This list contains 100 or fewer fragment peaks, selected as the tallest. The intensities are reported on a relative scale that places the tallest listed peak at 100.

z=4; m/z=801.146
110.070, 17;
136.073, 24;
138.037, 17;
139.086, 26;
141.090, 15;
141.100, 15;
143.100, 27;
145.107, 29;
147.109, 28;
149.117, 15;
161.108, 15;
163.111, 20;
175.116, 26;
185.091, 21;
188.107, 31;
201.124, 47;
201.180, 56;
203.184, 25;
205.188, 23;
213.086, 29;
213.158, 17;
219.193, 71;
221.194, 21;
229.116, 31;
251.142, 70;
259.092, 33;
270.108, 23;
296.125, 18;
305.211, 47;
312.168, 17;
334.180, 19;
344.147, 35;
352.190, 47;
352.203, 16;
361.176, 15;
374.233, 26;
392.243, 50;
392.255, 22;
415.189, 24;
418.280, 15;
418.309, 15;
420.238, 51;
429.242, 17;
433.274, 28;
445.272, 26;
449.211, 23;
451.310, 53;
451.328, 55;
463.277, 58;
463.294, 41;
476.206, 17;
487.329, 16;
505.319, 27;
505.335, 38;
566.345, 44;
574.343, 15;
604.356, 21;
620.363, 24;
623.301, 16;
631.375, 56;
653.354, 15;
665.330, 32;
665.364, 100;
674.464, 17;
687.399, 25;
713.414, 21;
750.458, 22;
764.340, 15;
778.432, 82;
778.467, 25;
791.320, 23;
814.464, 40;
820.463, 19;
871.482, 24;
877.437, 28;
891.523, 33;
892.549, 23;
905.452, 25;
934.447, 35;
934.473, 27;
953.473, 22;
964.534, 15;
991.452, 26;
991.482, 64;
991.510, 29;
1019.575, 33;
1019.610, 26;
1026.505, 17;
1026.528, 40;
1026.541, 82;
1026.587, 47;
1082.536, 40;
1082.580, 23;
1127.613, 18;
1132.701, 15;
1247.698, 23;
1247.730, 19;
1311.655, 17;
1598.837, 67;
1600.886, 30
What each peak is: 451.310 is y1+, 566.345 is y2+, 713.414 is y3+, 814.464 is y4+, 1026.541 is y6+, 392.243 is b1+, 505.335 is b2+, 665.364 is b3+, 877.437 is b5+, 934.473 is b6+, 991.482 is b7+, 305.211 is whole tag
Peptide matches:
- [iTRAQ8plex]-SLC[Carbamidomethyl]PN[Deamidated]GGPGTTVANLDLTTPDTFDK[iTRAQ8plex] as its M+1 isotope (about even, 50%)
- [iTRAQ8plex]-SLC[Carbamidomethyl]PN[Deamidated]GGPGTTVAN[Deamidated]LDLTTPDTFDK[iTRAQ8plex] (about even, 40%)
The 1 Da shift has two readings: isotope or deamidation.
From protein: peroxidase (Ahy_A04g020868, A0A445DIV1)
Position in protein: 233-257
Protein's organism: Arachis hypogaea

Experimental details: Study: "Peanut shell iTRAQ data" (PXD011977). This one is from Arachis hypogaea. Recorded for this sample: run type: fraction series; material: shell; extract: high-pH reversed-phase peptide fraction; itraq channels: mixed treatment conditions. Protease used: trypsin. Spectrometer: TripleTOF 5600.